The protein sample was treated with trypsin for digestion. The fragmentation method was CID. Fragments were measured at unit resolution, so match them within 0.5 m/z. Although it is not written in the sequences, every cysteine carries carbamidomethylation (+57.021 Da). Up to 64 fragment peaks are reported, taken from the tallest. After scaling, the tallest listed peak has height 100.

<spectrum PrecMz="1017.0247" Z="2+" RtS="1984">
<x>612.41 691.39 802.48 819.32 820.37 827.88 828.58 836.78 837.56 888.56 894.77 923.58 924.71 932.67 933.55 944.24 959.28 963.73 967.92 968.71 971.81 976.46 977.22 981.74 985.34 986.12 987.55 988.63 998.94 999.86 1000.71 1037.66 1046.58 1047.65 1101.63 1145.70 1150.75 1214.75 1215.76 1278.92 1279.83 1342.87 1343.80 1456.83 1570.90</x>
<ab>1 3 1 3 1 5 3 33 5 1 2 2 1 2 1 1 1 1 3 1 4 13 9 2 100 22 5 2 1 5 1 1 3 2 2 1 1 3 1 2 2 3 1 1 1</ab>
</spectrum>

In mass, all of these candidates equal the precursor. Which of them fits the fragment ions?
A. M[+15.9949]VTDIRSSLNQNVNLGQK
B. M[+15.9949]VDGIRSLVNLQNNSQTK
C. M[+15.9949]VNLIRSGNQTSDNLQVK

Option B: M[+15.9949]VDGIRSLVNLQNNSQTK.

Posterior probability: 99%
Peaks accounted for:
691.39  y6
819.32  y7
820.37  y7 M+1
836.78  y15++
987.55  b9
988.63  b9 M+1
1046.58  y9
1047.65  y9 M+1
1101.63  b10
1214.75  b11
1215.76  b11 M+1
1342.87  b12
1343.80  b12 M+1
1456.83  b13